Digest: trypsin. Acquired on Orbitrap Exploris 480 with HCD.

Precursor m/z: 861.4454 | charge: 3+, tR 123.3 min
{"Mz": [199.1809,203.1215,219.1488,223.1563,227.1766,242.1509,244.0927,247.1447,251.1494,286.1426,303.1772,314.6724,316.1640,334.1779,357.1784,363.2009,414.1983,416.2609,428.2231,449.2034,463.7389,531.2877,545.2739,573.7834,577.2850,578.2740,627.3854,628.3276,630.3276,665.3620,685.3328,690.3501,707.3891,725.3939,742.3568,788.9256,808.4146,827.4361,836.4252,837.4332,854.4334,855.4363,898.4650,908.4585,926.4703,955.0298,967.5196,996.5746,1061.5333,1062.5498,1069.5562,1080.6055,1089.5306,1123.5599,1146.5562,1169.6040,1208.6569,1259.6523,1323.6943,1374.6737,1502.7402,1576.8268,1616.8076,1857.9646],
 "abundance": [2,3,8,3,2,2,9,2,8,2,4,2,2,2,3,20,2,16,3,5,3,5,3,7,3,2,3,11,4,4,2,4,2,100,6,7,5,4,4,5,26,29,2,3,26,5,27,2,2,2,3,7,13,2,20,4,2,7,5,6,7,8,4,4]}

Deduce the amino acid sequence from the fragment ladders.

A precursor at m/z 861.4454 with charge 3+ means a neutral mass of 2581.314 Da.

y ladder, read from the C-terminal end, beginning with water plus a proton (19.018):
y ion 303.1772: +284.1594 = possibly Q + R
y ion 416.2609: +113.0837 = L/I
y ion 531.2877: +115.0268 = D
y ion 725.3939: +194.1062 = maybe P + P
y ion 854.4334: +129.0395 = E
y ion 967.5196: +113.0862 = L/I
y ion 1080.6055: +113.0859 = L/I
y ion 1208.6569: +128.0514 = Q
y ion 1323.6943: +115.0374 = D
Remaining mass between the last y ion and MH+: 1258.63 = unidentified residues

The b series goes from the N-terminus, and its starting value is a proton (1.007):
b2 251.1494: +250.1421 = possibly H + L/I
b ion 685.3328: +434.1834 = unidentified residues
b ion 742.3568: +57.0240 = G
b ion 855.4363: +113.0795 = L/I
b ion 926.4703: +71.0340 = A
b ion 1089.5306: +163.0603 = Y
b ion 1146.5562: +57.0256 = G
b ion 1259.6523: +113.0961 = L/I
b ion 1374.6737: +115.0214 = D
b ion 1502.7402: +128.0665 = Q
b ion 1857.9646: +355.2244 = unidentified residues

Sequence with mass gaps: <gap 250.1421><gap 434.1834>GLAYGLDQLLE<gap 194.1062>DL<gap 284.1594>. Leu and Ile weigh the same, so both are written L.

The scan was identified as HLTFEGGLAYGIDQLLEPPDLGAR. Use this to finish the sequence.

250.1421 Da is HL, whose residues add up to 250.143.
434.1834 Da is TFEG, whose residues add up to 434.180.
194.1062 Da is PP, whose residues add up to 194.106.
284.1594 Da is GAR, whose residues add up to 284.160.
Total: 2581.318 Da calculated, 2581.314 Da from the precursor.

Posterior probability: 0.99
Peak labels:
ion	m/z
y3	303.1772
y4	416.2609
y5	531.2877
y6^2	314.6724
y7	725.3939
y7^2	363.2009
y8	854.4334
y9	967.5196
y10	1080.6055
y11	1208.6569
y12	1323.6943
b2	251.1494
b6	685.3328
b7	742.3568
b8	855.4363
b8^2	428.2231
b9	926.4703
b9^2	463.7389
b10	1089.5306
b10^2	545.2739
b11	1146.5562
b11^2	573.7834
b12	1259.6523
b12^2	630.3276
b13	1374.6737
b14	1502.7402
b15^2	808.4146
b17	1857.9646
y7-18	707.3891
y8-18	836.4252
b8-18	837.4332
b9-18	908.4585
a2	223.1563
a8	827.4361
internal-LL-28	199.1809
internal-LL	227.1766
internal-QL	242.1509
internal-DQ	244.0927
internal-YGI	334.1779
internal-IDQ	357.1784
internal-GIDQ	414.1983
internal-YGID	449.2034